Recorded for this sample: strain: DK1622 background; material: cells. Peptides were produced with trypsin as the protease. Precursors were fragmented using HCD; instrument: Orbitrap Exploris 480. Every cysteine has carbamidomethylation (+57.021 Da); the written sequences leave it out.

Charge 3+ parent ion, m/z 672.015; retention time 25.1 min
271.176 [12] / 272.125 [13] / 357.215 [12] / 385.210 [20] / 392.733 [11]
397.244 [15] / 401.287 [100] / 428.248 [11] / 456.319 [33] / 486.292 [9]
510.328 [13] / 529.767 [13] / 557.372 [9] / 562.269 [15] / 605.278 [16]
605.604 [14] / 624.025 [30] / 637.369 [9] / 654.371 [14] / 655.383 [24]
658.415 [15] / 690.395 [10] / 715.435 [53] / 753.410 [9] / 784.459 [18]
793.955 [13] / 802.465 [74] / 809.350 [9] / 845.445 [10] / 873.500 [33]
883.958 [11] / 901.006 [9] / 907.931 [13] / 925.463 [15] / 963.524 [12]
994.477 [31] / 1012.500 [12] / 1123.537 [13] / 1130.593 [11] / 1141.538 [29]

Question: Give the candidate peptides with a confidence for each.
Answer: LPSVLNEDGSEASGTTPIVK
Certainty: 98%

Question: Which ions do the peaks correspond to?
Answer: 456.319: y4, 557.372: y5, 658.415: y6, 715.435: y7, 802.465: y8, 873.500: y9, 397.244: b4, 510.328: b5, 753.410: b7, 925.463: b9, 1012.500: b10, 1141.538: b11, 784.459: y8-H2O, 392.733: y8-H2O^2+, 428.248: y9-H2O^2+, 994.477: b10-H2O, 1123.537: b11-H2O